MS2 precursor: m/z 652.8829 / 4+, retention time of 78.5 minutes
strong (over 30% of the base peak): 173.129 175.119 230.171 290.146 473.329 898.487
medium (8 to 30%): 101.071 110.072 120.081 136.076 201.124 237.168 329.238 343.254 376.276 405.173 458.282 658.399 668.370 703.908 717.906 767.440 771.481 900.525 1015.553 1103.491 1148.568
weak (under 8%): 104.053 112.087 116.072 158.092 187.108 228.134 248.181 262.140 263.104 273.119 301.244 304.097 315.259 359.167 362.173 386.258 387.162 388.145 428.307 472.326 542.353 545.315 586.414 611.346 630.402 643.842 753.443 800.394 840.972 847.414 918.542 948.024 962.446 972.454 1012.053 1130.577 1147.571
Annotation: y2 = 473.329, b14^2 = 898.487, tag ion = 230.171, immonium F = 120.081, b11^2 = 717.906, y1 = 376.276, b10^2 = 668.370, b12^2 = 767.440, y2^2 = 237.168, immonium Q = 101.071, b1 = 329.238, b16^2 = 1012.053, y3 = 586.414, b15^2 = 948.024, a1 = 301.244, b9^2 = 611.346, b13^2 = 840.972, b2 = 428.307, immonium R-17 = 112.087, b3 = 542.353, int VFD = 362.173
Peptide: [TMT6plex]-VVNNSPRPQNVVFDVQIPK[TMT6plex]
How sure: 99%
PTMs: a TMT 6/10/11-plex tag on the N-terminus and a TMT 6/10/11-plex tag on K19
Precursor error: +4.7 ppm
Matched intensity: 47%
Bonds covered: 13 of 18
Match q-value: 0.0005
Protein's organism: Felis catus
Order taken from the database: N4-Q9

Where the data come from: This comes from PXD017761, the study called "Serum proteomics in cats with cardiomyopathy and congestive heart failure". Organism: Felis catus. The peptides come from proteins digested with trypsin. Data acquired on Q Exactive.